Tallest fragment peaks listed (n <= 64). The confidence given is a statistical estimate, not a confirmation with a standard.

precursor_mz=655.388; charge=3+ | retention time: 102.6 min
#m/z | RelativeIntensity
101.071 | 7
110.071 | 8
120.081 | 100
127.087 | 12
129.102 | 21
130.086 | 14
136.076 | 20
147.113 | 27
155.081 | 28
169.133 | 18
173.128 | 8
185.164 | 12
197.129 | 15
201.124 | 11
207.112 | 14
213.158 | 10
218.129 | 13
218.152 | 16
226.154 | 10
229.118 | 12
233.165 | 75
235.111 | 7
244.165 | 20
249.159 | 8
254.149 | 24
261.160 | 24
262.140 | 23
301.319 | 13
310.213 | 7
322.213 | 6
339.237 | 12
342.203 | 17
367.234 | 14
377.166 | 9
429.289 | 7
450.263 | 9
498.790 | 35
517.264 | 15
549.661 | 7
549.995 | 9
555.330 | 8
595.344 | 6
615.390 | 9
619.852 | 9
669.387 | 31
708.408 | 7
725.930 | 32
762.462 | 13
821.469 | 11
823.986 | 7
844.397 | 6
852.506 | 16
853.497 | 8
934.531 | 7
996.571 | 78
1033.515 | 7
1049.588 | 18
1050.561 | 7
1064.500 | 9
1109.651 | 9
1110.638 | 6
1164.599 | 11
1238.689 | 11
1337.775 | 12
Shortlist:
  FLGPVIVEIPHFAALRGK (confident, 99%)
Mods: none | Theoretical neutral mass: 1963.1407 Da | Bonds covered: 11 of 17 | From protein: Ankyrin-2 (Ank2, Q8C8R3) | Position in protein: 1040-1057 | Species: Mus musculus | Neutral mass: 1963.142 Da | Residues whose order the peaks leave open: F1-L2, P4-V5, A13-G17
Interpreted peaks: immonium H (110.071), immonium F (120.081), internal GP-CO (127.087), y1-H2O (129.102), y1-NH3 (130.086), y1 (147.113), internal GP (155.081), internal PV-CO (169.133), internal VI-CO (185.164), internal PV (197.129), internal VE-CO (201.124), internal VI (213.158), internal VE (229.118), a2 (233.165), internal GPV (254.149), b2 (261.160), internal PVI (310.213), internal IVE (342.203), internal LGPV (367.234), y8++ (450.263), y9++ (498.790), y15+++ (549.661), y15+++ M+1 (549.995), y10++ (555.330), y6 (615.390), y11++ (619.852), y12++ (669.387), y13++ (725.930), y7 (762.462), y15++ (823.986), y16++ (852.506), y9 (996.571), y10 (1109.651), y11 (1238.689), y12 (1337.775)

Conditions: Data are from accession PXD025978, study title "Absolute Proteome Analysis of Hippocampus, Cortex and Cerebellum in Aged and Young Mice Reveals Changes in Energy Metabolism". The sample was prepared from Mus musculus. Experimental condition: strain: C57BL/10J; extract: SDS lysate, MED FASP LysC and trypsin digest. Enzymatic digestion was performed using trypsin. Note that the data were acquired on Q Exactive HF with HCD fragmentation.